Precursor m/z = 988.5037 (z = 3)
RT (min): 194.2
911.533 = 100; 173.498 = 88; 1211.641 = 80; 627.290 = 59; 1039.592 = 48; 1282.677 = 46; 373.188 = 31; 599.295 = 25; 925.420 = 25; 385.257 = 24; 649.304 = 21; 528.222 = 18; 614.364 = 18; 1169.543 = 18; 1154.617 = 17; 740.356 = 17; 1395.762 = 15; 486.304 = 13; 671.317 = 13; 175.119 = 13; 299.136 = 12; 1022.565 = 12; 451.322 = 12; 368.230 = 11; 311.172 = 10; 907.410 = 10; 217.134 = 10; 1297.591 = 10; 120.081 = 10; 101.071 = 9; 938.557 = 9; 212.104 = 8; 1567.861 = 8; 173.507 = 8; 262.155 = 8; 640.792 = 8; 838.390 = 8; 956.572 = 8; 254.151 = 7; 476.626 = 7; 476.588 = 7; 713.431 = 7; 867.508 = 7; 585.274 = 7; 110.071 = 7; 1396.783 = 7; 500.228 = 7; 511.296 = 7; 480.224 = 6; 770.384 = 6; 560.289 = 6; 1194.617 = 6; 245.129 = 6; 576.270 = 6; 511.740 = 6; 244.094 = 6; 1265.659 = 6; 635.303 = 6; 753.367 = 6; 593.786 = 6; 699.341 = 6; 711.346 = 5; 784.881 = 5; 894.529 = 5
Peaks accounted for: 175.119: y1 +R; 385.257: y3 +PL; 486.304: y4 +T; 614.364: y5 +Q; 713.431: y6 +V; 911.533: y8 +PT; 1039.592: y9 +Q; 1154.617: y10 +D; 1211.641: y11 +G; 1282.677: y12 +A; 1395.762: y13 +L; 1567.861: y15 +TA; 528.222: b5; 627.290: b6 +V; 838.390: b8 +PN; 925.420: b9 +S; 511.740: b10++ +P; 1169.543: b11 +F; 585.274: b11++; 1297.591: b12 +Q; 649.304: b12++; 784.881: b15++ +VTA; 368.230: y3-NH3; 1022.565: y9-NH3; 511.296: y9-H2O++; 1194.617: y11-NH3; 1265.659: y12-NH3; 907.410: b9-H2O; 576.270: b11-H2O++; 640.792: b12-NH3++; 740.356: b14-H2O++; 500.228: a5; 599.295: a6; 212.104: PN internal; 217.134: PF-CO internal; 244.094: DQ internal; 245.129: PF internal; 299.136: PNS internal; 311.172: VPN internal; 373.188: PFQ internal; 671.317: PNSPFQ internal; 101.071: immonium Q; 110.071: immonium H; 120.081: immonium F
Candidate sequences:
* FGGEHVPNSPFQVTALAGDQPTVQTPLR	99%
PTMs: none
Chemical formula: C132H203N37O41
Precursor mass error: -1.5 ppm
Matched intensity: 79%
Neutral mass: 2962.489 Da
Residues whose order the peaks leave open: F1-H5, P7-N8, T14-A15, P21-T22, P26-L27

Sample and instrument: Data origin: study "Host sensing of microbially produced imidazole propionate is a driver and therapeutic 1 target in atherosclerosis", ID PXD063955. Taxonomy: Mus musculus. Protease: trypsin. Instrument and fragmentation method: Orbitrap Fusion, HCD.